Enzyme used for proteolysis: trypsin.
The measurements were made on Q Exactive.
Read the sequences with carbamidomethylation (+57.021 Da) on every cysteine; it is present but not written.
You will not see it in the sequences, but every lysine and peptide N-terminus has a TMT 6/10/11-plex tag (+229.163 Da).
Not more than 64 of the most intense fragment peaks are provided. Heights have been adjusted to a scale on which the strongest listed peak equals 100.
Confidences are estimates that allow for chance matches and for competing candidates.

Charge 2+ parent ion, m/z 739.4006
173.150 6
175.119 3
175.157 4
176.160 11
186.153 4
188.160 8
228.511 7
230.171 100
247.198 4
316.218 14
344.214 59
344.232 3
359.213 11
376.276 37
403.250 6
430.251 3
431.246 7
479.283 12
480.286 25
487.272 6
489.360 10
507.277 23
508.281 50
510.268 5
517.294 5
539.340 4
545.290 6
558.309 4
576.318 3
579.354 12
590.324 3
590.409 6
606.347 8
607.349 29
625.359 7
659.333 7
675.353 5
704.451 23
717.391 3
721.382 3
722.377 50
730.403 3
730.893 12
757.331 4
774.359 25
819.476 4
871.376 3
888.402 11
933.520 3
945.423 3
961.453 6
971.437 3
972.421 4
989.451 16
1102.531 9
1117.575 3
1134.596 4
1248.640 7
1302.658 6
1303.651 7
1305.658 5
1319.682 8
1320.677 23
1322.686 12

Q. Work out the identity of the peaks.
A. 376.276 is y1 | 489.360 is y2 | 590.409 is y3 | 704.451 is y4 | 819.476 is y5 | 933.520 is y6 | 1134.596 is y8 | 344.214 is b1 | 431.246 is b2 | 545.290 is b3 | 659.333 is b4 | 774.359 is b5 | 888.402 is b6 | 989.451 is b7 | 1102.531 is b8 | 1117.575 is y8-NH3 | 757.331 is b5-NH3 | 871.376 is b6-NH3 | 971.437 is b7-H2O | 972.421 is b7-NH3 | 316.218 is a1 | 403.250 is a2 | 517.294 is a3 | 961.453 is a7 | 730.403 is precursor-H2O²⁺ | 730.893 is precursor-NH3²⁺ | 230.171 is intact tag

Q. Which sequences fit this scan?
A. NSNNDNTIK (0.99)

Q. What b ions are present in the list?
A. b1, b2, b3, b4, b5, b6, b7 and b8.

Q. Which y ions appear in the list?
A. y1, y2, y3, y4, y5, y6 and y8.

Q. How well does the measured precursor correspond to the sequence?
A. Calculated m/z 739.4042 implies an error of -4.8 ppm.